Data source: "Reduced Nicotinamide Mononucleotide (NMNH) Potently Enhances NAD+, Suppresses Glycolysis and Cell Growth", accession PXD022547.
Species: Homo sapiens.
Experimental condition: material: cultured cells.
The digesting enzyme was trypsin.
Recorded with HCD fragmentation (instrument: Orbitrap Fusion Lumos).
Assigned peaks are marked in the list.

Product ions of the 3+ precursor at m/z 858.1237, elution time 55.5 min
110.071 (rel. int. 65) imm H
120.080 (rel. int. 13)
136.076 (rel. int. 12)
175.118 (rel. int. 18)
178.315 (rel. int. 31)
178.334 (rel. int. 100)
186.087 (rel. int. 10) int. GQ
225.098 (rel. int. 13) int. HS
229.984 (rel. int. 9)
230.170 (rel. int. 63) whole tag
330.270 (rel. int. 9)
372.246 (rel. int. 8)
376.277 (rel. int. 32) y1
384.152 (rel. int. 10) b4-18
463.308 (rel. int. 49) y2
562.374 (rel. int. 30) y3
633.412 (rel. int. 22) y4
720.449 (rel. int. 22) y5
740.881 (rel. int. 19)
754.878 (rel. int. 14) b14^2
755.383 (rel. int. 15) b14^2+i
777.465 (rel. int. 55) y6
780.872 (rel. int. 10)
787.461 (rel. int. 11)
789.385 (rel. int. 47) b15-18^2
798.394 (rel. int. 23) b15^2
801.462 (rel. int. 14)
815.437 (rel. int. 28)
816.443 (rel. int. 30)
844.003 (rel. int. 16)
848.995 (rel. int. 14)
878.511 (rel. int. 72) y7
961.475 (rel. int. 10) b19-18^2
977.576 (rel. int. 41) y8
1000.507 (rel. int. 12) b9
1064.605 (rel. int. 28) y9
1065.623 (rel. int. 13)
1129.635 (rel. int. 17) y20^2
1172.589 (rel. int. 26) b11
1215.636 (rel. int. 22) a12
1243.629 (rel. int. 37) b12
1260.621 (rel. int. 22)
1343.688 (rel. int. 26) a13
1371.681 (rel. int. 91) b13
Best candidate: [Acetyl]-SGQSLTDRITAAQHSVTGSAVSK[TMT6plex] (0.99)
Formula: C104[13C]4H183N32[15N]O39 | Theoretical neutral mass: 2571.3455 Da | Matched intensity: 69% | Bond coverage: 14 of 22 | From protein: Phosphatidylinositol-binding clathrin assembly protein (PICALM, Q13492) | Protein positions: 2-24 | Precursor neutral mass: 2571.349 Da | Order not shown by the fragments: S1-Q3, S4-I9, T10-A11